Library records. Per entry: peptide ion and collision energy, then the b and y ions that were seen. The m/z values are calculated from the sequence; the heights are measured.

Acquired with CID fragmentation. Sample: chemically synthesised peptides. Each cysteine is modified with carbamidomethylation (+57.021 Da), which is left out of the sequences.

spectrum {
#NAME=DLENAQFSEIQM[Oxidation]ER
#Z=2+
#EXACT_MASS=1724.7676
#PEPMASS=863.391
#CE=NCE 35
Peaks
• 304.162 ... 6 <y2>
• 358.161 ... 3 <b3>
• 451.197 ... 26 <y3>
• 472.204 ... 5 <b4>
• 543.241 ... 33 <b5>
• 579.255 ... 70 <y4>
• 592.274 ... 2 <y9^2>
• 671.299 ... 19 <b6>
• 684.814 ... 11 <y11^2>
• 692.340 ... 42 <y5>
• 749.336 ... 20 <y12^2>
• 805.878 ... 2 <y13^2>
• 818.368 ... 40 <b7>
• 821.382 ... 31 <y6>
• 905.400 ... 8 <b8>
• 908.414 ... 100 <y7>
• 1034.443 ... 16 <b9>
• 1055.483 ... 85 <y8>
• 1147.527 ... 37 <b10>
• 1183.541 ... 49 <y9>
• 1254.578 ... 18 <y10>
• 1275.585 ... 15 <b11>
• 1368.621 ... 12 <y11>
• 1422.621 ... 7 <b12>
• 1551.663 ... 8 <b13>
}

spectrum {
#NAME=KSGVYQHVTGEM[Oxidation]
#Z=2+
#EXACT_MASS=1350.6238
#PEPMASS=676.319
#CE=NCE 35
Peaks
• 216.134 ... 2 <b2>
• 295.096 ... 3 <y2>
• 352.117 ... 11 <y3>
• 372.224 ... 7 <b4>
• 400.706 ... 1 <b7^2>
• 450.240 ... 6 <b8^2>
• 453.165 ... 40 <y4>
• 490.711 ... 1 <y8^2>
• 500.764 ... 8 <b9^2>
• 529.275 ... 8 <b10^2>
• 535.287 ... 10 <b5>
• 552.233 ... 17 <y5>
• 568.756 ... 1 <y10^2>
• 593.796 ... 100 <b11^2>
• 612.272 ... 25 <y11^2>
• 663.346 ... 13 <b6>
• 689.292 ... 26 <y6>
• 800.405 ... 35 <b7>
• 817.351 ... 7 <y7>
• 899.473 ... 79 <b8>
• 980.414 ... 22 <y8>
• 1000.521 ... 39 <b9>
• 1057.542 ... 10 <b10>
• 1079.483 ... 2 <y9>
• 1136.504 ... 10 <y10>
• 1186.585 ... 23 <b11>
• 1223.536 ... 21 <y11>
}

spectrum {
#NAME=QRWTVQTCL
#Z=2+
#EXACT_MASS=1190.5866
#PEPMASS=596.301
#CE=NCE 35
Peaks
• 285.167 ... 9 <b2>
• 292.133 ... 31 <y2>
• 393.180 ... 52 <y3>
• 400.214 ... 3 <b6^2>
• 450.738 ... 10 <b7^2>
• 471.246 ... 7 <b3>
• 521.239 ... 100 <y4>
• 530.753 ... 55 <b8^2>
• 532.271 ... 3 <y8^2>
• 572.294 ... 16 <b4>
• 620.307 ... 11 <y5>
• 671.362 ... 59 <b5>
• 721.355 ... 6 <y6>
• 799.421 ... 69 <b6>
• 900.469 ... 41 <b7>
• 907.434 ... 16 <y7>
• 1060.499 ... 1 <b8>
}

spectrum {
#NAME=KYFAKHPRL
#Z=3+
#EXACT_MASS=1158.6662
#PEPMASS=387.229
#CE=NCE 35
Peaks
• 261.661 ... 62 <y4^2>
• 292.166 ... 1 <b2>
• 319.687 ... 5 <b5^2>
• 325.708 ... 1 <y5^2>
• 361.227 ... 3 <y6^2>
• 385.256 ... 5 <y3>
• 434.761 ... 28 <y7^2>
• 510.271 ... 10 <b4>
• 514.793 ... 4 <b8^2>
• 516.293 ... 100 <y8^2>
• 522.315 ... 30 <y4>
• 638.366 ... 12 <b5>
• 721.447 ... 1 <y6>
}

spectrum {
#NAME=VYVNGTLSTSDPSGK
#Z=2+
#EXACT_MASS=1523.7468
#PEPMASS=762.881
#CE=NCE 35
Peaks
• 263.139 ... 23 <b2>
• 291.166 ... 4 <y3>
• 362.207 ... 13 <b3>
• 388.219 ... 68 <y4>
• 389.682 ... 2 <y8^2>
• 446.225 ... 2 <y9^2>
• 476.250 ... 9 <b4>
• 496.748 ... 1 <y10^2>
• 503.246 ... 23 <y5>
• 533.272 ... 7 <b5>
• 582.281 ... 5 <y12^2>
• 590.278 ... 28 <y6>
• 631.815 ... 64 <y13^2>
• 634.320 ... 11 <b6>
• 691.326 ... 35 <y7>
• 713.346 ... 15 <y14^2>
• 747.404 ... 25 <b7>
• 778.358 ... 100 <y8>
• 834.436 ... 5 <b8>
• 891.442 ... 55 <y9>
• 935.483 ... 5 <b9>
• 992.490 ... 26 <y10>
• 1022.515 ... 8 <b10>
• 1049.511 ... 51 <y11>
• 1137.542 ... 54 <b11>
• 1163.554 ... 73 <y12>
• 1234.595 ... 1 <b12>
• 1262.622 ... 38 <y13>
• 1321.627 ... 4 <b13>
• 1378.649 ... 3 <b14>
• 1425.686 ... 2 <y14>
}

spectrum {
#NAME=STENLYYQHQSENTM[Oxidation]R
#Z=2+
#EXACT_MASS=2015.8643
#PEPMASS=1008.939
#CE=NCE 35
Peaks
• 423.202 ... 3 <y3>
• 432.173 ... 3 <b4>
• 509.722 ... 5 <y8^2>
• 537.245 ... 19 <y4>
• 545.257 ... 18 <b5>
• 655.283 ... 7 <y10^2>
• 666.288 ... 8 <y5>
• 708.320 ... 11 <b6>
• 736.815 ... 15 <y11^2>
• 753.320 ... 43 <y6>
• 793.357 ... 16 <y12^2>
• 850.378 ... 29 <y13^2>
• 871.383 ... 10 <b7>
• 881.378 ... 51 <y7>
• 914.900 ... 10 <y14^2>
• 921.884 ... 2 <b15^2>
• 965.423 ... 8 <y15^2>
• 1018.437 ... 32 <y8>
• 1136.501 ... 45 <b9>
• 1146.496 ... 64 <y9>
• 1264.559 ... 58 <b10>
• 1309.559 ... 100 <y10>
• 1351.591 ... 11 <b11>
• 1472.622 ... 54 <y11>
• 1480.634 ... 15 <b12>
• 1585.706 ... 3 <y12>
• 1594.677 ... 9 <b13>
• 1695.724 ... 3 <b14>
• 1842.760 ... 8 <b15>
}

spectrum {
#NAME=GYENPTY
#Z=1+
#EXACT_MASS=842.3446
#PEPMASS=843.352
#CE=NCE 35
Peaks
• 283.129 ... 6 <y2>
• 350.135 ... 2 <b3>
• 380.182 ... 100 <y3>
• 464.178 ... 20 <b4>
• 494.225 ... 27 <y4>
• 561.230 ... 14 <b5>
• 623.267 ... 8 <y5>
• 662.278 ... 73 <b6>
}

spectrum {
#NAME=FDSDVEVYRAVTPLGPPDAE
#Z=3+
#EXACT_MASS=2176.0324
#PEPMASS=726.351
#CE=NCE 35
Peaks
• 263.103 ... 2 <b2>
• 431.177 ... 4 <y4>
• 465.162 ... 4 <b4>
• 528.230 ... 20 <y5>
• 556.256 ... 16 <b9^2>
• 564.230 ... 6 <b5>
• 585.251 ... 35 <y6>
• 591.775 ... 18 <b10^2>
• 611.825 ... 6 <y12^2>
• 641.309 ... 90 <b11^2>
• 691.833 ... 84 <b12^2>
• 693.273 ... 27 <b6>
• 698.336 ... 31 <y7>
• 740.359 ... 4 <b13^2>
• 742.891 ... 4 <y14^2>
• 792.341 ... 12 <b7>
• 795.388 ... 84 <y8>
• 796.901 ... 67 <b14^2>
• 807.412 ... 10 <y15^2>
• 825.412 ... 57 <b15^2>
• 856.946 ... 8 <y16^2>
• 873.938 ... 12 <b16^2>
• 896.436 ... 69 <y9>
• 914.460 ... 6 <y17^2>
• 922.465 ... 8 <b17^2>
• 955.404 ... 6 <b8>
• 957.976 ... 10 <y18^2>
• 979.978 ... 12 <b18^2>
• 995.504 ... 8 <y10>
• 1015.497 ... 100 <b19^2>
• 1066.542 ... 8 <y11>
• 1111.505 ... 2 <b9>
• 1182.543 ... 4 <b10>
• 1281.611 ... 4 <b11>
• 1382.659 ... 4 <b12>
}